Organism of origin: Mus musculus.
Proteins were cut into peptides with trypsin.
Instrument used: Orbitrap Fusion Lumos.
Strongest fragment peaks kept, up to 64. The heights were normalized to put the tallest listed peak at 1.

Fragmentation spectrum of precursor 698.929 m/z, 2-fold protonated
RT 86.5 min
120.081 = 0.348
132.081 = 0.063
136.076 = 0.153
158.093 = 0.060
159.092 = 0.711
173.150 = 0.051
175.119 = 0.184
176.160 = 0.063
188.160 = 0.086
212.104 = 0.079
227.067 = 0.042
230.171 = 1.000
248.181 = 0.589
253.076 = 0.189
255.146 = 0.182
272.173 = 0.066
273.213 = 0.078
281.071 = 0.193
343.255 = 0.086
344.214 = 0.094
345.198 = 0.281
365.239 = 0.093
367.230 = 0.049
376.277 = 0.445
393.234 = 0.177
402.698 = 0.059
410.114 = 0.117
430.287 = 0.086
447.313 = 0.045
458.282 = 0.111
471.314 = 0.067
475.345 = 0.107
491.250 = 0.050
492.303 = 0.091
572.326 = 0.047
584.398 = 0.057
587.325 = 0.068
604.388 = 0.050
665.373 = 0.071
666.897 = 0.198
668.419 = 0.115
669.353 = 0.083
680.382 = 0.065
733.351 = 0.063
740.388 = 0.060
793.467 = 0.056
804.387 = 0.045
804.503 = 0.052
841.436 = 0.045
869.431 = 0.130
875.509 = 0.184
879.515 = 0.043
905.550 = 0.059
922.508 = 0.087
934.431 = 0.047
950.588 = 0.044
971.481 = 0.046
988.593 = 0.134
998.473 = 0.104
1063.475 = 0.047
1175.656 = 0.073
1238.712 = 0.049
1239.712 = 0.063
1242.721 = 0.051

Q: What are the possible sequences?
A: [+229.1629]-YVTSLEVK[+229.1629]
ID confidence: 0.99
Also possible: -

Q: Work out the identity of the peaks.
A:
  136.076 Y immonium
  230.171 intact tag
  365.239 a1
  376.277 y1
  393.234 b1
  475.345 y2
  492.303 b2
  604.388 y3
  680.382 b4
  793.467 b5
  804.503 y5
  905.550 y6
  922.508 b6

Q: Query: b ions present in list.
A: b1, b2, b4, b5 and b6.

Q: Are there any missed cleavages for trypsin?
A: There are none.